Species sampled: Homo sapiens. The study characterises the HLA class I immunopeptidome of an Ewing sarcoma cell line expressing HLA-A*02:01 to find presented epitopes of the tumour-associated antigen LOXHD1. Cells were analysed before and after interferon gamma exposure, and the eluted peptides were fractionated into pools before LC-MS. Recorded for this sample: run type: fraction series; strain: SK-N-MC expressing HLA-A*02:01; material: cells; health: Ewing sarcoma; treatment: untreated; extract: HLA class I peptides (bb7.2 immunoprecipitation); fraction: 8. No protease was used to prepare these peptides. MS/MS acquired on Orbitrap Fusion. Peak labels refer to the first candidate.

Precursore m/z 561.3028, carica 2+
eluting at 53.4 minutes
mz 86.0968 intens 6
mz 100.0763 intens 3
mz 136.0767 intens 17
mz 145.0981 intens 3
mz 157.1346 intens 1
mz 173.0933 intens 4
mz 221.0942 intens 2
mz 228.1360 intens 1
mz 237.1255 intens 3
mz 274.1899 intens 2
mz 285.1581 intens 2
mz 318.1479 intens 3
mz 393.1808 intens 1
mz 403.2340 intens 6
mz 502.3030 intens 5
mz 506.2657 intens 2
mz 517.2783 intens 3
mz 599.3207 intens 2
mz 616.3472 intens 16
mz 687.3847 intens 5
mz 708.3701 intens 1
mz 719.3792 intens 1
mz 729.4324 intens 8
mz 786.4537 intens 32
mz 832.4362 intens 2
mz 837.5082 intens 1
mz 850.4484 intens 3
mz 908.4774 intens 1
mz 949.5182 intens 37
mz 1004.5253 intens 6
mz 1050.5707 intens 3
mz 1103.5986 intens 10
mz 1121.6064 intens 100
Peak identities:
274.1899	y2 +RV
403.2340	y3 +E
502.3030	y4 +V
616.3472	y5 +N
729.4324	y6 +L
786.4537	y7 +G
949.5182	y8 +Y
1050.5707	y9 +T
173.0933	b2 +AT
393.1808	b4 +YG
506.2657	b5 +L
719.3792	b7 +NV
1004.5253	b9 +ER
100.0763	y1-H2O
599.3207	y5-NH3
517.2783	y9-NH3^2+
318.1479	b3-H2O
145.0981	a2
1121.6064	prec
221.0942	int. YG
228.1360	int. LN
285.1581	int. GLN
86.0968	imm L/I
136.0767	imm Y
Top hit: ATYGLNVERV
Estimated confidence: high
Chemical formula: C49H80N14O16 | Theoretical neutral mass: 1120.5877 Da | Error: +3.0 ppm | Explained intensity: 91% | Bond coverage: 9 of 9 | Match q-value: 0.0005 | Precursor neutral mass: 1120.591 Da